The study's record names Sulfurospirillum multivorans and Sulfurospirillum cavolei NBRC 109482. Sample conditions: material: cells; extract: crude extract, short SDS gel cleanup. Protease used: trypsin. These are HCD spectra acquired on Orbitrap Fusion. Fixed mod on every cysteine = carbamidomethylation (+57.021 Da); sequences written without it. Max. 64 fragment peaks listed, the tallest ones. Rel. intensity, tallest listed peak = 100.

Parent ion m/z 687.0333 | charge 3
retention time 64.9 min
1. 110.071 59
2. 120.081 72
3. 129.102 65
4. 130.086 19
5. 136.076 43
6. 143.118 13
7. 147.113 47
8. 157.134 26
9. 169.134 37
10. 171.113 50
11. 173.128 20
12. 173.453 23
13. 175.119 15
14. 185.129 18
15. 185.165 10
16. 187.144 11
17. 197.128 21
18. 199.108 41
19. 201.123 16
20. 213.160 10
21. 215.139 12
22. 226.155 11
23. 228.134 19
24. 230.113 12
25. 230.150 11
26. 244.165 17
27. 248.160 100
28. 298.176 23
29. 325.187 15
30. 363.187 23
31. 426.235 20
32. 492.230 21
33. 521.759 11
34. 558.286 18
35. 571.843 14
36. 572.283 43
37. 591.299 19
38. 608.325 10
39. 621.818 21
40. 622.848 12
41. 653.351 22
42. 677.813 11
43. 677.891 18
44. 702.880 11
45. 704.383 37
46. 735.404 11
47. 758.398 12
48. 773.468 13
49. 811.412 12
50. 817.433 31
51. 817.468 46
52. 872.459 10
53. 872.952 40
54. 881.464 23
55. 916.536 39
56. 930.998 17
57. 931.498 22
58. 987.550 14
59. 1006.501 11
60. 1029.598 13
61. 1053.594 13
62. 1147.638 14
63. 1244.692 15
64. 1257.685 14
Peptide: TPVQTQFGFHVILVEDTK
Probability correct: 0.99
Modified residues: none
Precursor error: -0.3 ppm
Bond coverage: 15 of 17
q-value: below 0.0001
Taxon: Sulfurospirillum multivorans
Measured neutral mass: 2058.078 Da
Order not shown by the fragments: T5-Q6, G8-F9
Fragment annotation: y2+ at 248.16; imm F at 120.08; y1-H2O+ at 129.10; imm H at 110.07; a2+ at 171.11; y1+ at 147.11; y7+ at 817.47; b10++ at 572.28; b2+ at 199.11; y15-NH3++ at 872.95; y8+ at 916.54; y6+ at 704.38; int PV-CO at 169.13; y14++ at 817.43; y15++ at 881.46; y3+ at 363.19; b3+ at 298.18; y17+++ at 653.35; y16++ 13C at 931.50; b11++ at 621.82; y4+ at 492.23; int PV at 197.13; b4+ at 426.24; int VQ at 228.13; y1-NH3+ at 130.09; y5+ at 591.30; y16++ at 931.00; int PVQ at 325.19; y11+ at 1257.69; y9+ at 1053.59; y13-NH3++ at 758.40; int QT at 230.11; y2-H2O+ at 230.15; y12++ at 702.88; b9+ at 1006.50; int VI at 213.16; int VI-CO at 185.17; y15-H2O++ at 872.46